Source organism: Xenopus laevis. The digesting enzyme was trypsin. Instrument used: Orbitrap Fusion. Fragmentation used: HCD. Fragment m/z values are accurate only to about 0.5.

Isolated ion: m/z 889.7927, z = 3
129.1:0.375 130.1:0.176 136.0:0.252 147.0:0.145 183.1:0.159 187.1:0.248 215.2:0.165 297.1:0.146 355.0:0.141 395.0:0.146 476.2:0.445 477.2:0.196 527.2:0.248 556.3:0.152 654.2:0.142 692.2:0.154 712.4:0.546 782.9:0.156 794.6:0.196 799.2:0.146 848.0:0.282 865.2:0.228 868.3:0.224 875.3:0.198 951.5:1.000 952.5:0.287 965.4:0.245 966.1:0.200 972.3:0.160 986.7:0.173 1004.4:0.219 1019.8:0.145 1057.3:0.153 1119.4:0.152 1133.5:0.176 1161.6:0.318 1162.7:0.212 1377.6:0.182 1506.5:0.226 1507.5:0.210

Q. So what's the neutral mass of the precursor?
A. Multiplying (m/z − 1.00728) by 3 gives a neutral mass of 2666.356 Da.

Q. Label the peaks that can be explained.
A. y(1)-H2O 129.1, immonium Y 136.0, y(1) 147.0, y(9)²⁺ 476.2, y(5) 527.2, b(5) 556.3, b(7) 712.4, b(8) 875.3, y(9) 951.5, y(9) M+1 952.5, b(9) 1004.4, b(20)²⁺ 1119.4, b(10) 1133.5, y(11) 1161.6, y(11) M+1 1162.7, b(12) 1377.6, b(13) 1506.5, b(13) M+1 1507.5

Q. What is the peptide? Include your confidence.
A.
1) HYALAGVYEEEDEPIPAQKPGILK	0.99

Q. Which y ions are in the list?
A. y1, y5, y9 and y11.

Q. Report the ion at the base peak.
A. What appears at m/z 951.5 is y(9), namely the last 9 residues (PAQKPGILK), charge 1+.